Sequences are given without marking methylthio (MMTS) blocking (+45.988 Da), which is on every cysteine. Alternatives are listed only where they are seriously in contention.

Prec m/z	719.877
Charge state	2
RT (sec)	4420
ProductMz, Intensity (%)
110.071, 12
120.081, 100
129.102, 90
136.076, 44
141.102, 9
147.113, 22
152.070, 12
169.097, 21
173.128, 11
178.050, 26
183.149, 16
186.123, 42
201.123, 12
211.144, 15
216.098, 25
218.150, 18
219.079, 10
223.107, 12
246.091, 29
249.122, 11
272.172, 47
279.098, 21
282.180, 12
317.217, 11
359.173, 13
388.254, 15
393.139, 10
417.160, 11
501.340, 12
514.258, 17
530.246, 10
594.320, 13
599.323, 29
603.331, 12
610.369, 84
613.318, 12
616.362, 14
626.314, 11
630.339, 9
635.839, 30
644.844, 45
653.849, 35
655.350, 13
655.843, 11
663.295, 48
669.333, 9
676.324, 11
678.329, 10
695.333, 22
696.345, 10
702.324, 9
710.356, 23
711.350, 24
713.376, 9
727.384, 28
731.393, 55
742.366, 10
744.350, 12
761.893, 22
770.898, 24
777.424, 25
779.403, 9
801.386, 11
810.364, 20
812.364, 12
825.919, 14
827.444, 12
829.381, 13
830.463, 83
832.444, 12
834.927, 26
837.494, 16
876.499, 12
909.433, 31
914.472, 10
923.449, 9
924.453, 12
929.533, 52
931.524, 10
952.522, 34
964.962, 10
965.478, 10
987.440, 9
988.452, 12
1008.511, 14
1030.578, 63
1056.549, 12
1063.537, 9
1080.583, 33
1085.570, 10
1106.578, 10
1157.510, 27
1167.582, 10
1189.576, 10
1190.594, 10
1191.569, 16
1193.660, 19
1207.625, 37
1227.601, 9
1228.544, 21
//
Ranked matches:
  MNLQDNLPLQPR (0.99)
Mods: none | Monoisotopic mass: 1437.7398 Da | Matched intensity: 14% | Bond coverage: 6 of 11 | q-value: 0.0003 | Order not fixed by the main ion series: M1-N2, N6-L7, P8-Q10, P11-R12
Peak labels: y2 = 272.17 | y5 = 610.37 | y7 = 837.49 | y8 = 952.52 | y9 = 1080.58 | y10 = 1193.66 | b2 = 246.09 | b3 = 359.17 | b7 = 829.38 | b10 = 1167.58 | b7-NH3 = 812.36

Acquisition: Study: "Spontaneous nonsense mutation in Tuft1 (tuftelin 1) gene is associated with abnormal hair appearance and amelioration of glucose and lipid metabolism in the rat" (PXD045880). The analysed material came from Rattus norvegicus. Conditions of this sample: strain: BXH6 recombinant inbred; material: liver; genotype: wild type. Enzyme used for proteolysis: trypsin. Instrument used: Orbitrap Exploris 480. Fragmentation used: HCD.